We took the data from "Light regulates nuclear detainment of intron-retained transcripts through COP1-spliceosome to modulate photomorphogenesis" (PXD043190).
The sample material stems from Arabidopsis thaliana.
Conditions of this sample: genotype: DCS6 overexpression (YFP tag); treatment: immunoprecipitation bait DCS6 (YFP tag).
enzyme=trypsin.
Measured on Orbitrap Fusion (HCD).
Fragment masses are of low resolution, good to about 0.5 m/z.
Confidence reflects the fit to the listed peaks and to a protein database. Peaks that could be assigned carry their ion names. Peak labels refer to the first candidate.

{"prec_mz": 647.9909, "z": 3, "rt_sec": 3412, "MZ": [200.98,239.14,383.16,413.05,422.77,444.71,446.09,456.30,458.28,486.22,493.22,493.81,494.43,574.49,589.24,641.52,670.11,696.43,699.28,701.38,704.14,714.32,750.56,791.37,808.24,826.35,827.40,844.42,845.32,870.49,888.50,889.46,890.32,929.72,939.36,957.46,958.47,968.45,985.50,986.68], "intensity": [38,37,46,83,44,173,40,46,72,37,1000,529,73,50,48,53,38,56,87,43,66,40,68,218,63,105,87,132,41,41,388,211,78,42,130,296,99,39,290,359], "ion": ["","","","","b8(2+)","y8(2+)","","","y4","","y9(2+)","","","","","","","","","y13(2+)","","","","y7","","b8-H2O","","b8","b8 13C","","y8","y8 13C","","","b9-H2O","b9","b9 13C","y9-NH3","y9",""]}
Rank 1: GKEEPESSLPPSMDGLLR (high)
Modifications: none
Calculated monoisotopic mass: 1940.9513 Da
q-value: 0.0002
Observed mass: 1940.951 Da